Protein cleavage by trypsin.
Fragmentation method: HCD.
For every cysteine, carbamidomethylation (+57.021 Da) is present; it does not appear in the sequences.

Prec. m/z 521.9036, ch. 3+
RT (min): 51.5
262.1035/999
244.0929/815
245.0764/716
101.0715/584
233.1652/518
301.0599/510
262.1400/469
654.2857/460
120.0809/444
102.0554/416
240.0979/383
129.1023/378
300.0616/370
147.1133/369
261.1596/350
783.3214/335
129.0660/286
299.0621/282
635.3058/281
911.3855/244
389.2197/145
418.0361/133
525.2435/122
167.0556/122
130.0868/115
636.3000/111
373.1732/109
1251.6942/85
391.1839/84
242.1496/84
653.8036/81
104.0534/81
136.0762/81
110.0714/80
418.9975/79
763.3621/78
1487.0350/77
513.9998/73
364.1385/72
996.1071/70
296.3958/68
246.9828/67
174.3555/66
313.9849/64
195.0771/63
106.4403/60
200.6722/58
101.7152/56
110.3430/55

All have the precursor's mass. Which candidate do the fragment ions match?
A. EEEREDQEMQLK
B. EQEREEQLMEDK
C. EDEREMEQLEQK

It is B, EQEREEQLMEDK.

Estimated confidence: 0.99
Fragment annotation:
m/z 147.1133: y1
m/z 262.1400: y2
m/z 391.1839: y3
m/z 635.3058: y5
m/z 763.3621: y6
m/z 653.8036: y10(2+)
m/z 129.1023: y1-H2O
m/z 130.0868: y1-NH3
m/z 373.1732: y3-H2O
m/z 240.0979: b2-H2O
m/z 525.2435: b4-H2O
m/z 654.2857: b5-H2O
m/z 783.3214: b6-H2O
m/z 911.3855: b7-H2O
m/z 102.0554: a1
m/z 101.0715: imm Q
m/z 104.0534: imm M